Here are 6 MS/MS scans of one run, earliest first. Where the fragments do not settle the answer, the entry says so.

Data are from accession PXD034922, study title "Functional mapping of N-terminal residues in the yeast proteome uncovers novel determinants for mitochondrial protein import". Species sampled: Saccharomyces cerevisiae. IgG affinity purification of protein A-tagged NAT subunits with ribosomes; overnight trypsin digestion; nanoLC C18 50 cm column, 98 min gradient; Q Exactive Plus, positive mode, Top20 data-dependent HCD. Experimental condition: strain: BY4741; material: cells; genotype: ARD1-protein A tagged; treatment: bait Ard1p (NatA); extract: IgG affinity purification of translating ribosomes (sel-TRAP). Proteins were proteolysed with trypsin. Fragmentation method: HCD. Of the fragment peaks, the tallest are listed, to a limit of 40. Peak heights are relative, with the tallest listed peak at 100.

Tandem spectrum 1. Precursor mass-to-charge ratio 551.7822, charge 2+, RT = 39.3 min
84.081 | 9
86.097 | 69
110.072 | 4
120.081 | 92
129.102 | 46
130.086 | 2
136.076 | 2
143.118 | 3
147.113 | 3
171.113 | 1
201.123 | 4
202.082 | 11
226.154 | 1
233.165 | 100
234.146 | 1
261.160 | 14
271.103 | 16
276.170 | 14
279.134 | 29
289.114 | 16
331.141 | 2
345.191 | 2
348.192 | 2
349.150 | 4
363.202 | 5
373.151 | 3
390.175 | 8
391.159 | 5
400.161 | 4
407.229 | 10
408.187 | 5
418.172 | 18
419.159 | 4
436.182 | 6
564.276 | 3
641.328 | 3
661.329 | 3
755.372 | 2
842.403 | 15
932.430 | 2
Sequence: FISNSFKPY (secure)
Ion assignments: 279.13 y2; 407.23 y3; 641.33 y5; 755.37 y6; 842.40 y7; 261.16 b2; 348.19 b3; 233.17 a2; 201.12 int. IS; 202.08 int. SN; 226.15 int. KP; 271.10 int. SNS-H2O; 276.17 int. FK; 289.11 int. SNS; 331.14 int. NSF-H2O; 345.19 int. SFK-H2O; 349.15 int. NSF; 363.20 int. SFK; 436.18 int. SNSF; 84.08 immonium K-NH3; 86.10 immonium L/I; 120.08 immonium F; 136.08 immonium Y

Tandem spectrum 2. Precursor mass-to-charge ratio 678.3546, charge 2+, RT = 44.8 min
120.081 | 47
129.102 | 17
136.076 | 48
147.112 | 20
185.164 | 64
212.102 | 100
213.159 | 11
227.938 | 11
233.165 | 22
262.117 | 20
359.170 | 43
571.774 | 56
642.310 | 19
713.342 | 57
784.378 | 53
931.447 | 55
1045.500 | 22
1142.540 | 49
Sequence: VLPNFAASSFSSK with an M+1 precursor (secure)
Ion assignments: 147.11 y1; 642.31 y6; 713.34 y7; 784.38 y8; 931.45 y9; 1045.50 y10; 1142.54 y11; 571.77 y11^2; 213.16 b2; 129.10 y1-H2O; 185.16 a2; 212.10 int. PN; 262.12 int. NF; 359.17 int. PNF; 120.08 immonium F

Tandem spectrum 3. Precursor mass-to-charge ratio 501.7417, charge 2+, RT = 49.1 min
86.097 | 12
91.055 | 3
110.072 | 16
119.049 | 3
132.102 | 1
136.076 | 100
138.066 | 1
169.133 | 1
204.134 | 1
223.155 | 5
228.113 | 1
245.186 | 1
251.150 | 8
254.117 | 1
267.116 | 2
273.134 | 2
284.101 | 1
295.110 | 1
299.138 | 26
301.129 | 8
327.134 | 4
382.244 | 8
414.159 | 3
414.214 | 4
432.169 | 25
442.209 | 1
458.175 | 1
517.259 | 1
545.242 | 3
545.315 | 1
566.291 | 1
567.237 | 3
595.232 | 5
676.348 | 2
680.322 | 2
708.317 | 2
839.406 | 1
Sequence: YYMYHIL (probable)
Ion assignments: 132.10 y1; 245.19 y2; 382.24 y3; 676.35 y5; 839.41 y6; 327.13 b2; 458.18 b3; 299.14 a2; 223.16 int. HI-CO; 251.15 int. HI; 267.12 int. YM-CO; 273.13 int. YH-CO; 295.11 int. YM; 301.13 int. YH; 414.21 int. YHI; 432.17 int. MYH; 595.23 int. YMYH; 86.10 immonium L/I; 110.07 immonium H; 136.08 immonium Y

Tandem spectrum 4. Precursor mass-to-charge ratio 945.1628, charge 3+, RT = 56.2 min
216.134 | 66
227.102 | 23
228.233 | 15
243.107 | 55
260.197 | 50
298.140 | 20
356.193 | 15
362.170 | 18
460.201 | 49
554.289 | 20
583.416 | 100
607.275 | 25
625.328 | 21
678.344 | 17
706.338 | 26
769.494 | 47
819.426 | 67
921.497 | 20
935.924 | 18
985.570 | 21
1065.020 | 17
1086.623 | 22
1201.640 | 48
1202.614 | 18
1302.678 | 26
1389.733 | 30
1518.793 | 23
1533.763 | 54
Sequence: SKEDFVIKPEAAGASTDTSEWPLLLK with an M+1 precursor (secure)
Ion assignments: 260.20 y2; 583.42 y5; 769.49 y6; 985.57 y8; 1086.62 y9; 1201.64 y10; 1302.68 y11; 1389.73 y12; 216.13 b2; 460.20 b4; 607.28 b5; 706.34 b6; 819.43 b7; 678.34 b13-NH3^2; 227.10 int. PE; 298.14 int. PEA; 362.17 int. DFV

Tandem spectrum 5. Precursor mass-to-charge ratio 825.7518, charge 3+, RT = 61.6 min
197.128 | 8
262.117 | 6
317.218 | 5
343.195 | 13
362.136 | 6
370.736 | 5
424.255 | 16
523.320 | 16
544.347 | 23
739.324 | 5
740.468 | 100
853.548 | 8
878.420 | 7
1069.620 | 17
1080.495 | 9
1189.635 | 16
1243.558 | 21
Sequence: KDVHFTQMAYYSEIPVGGLVAK + a sodium ion in place of a proton (+21.982 Da) (site open) (uncertain)
Ion assignments: 317.22 y3; 544.35 y6; 740.47 y8; 370.74 y8^2; 853.55 y9; 1069.62 y11; 878.42 b7; 1080.50 b9; 1243.56 b10; 197.13 int. PV; 424.26 int. PVGGL

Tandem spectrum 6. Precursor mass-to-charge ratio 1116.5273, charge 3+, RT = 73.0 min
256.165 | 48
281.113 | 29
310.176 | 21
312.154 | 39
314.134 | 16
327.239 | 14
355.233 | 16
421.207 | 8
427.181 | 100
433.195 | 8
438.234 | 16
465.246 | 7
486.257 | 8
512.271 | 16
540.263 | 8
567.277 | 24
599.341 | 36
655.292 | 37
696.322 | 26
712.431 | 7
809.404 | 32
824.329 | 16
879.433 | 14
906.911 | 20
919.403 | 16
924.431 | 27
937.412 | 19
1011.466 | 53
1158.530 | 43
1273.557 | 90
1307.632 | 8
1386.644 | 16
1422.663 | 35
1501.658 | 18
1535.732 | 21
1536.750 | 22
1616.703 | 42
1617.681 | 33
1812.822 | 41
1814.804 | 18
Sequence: TTETFEDIKLEDIPVDDIDFSDLEEQYK (secure)
Ion assignments: 310.18 y2; 438.23 y3; 567.28 y4; 696.32 y5; 809.40 y6; 924.43 y7; 1011.47 y8; 1158.53 y9; 1273.56 y10; 1386.64 y11; 1501.66 y12; 1616.70 y13; 1812.82 y15; 906.91 y15^2; 433.20 b4; 824.33 b7; 937.41 b8; 1307.63 b11; 1422.66 b12; 1535.73 b13; 421.21 y3-NH3; 314.13 b3-H2O; 919.40 b8-H2O; 312.15 int. PVD; 427.18 int. PVDD; 486.26 int. EDIK; 540.26 int. PVDDI; 655.29 int. PVDDID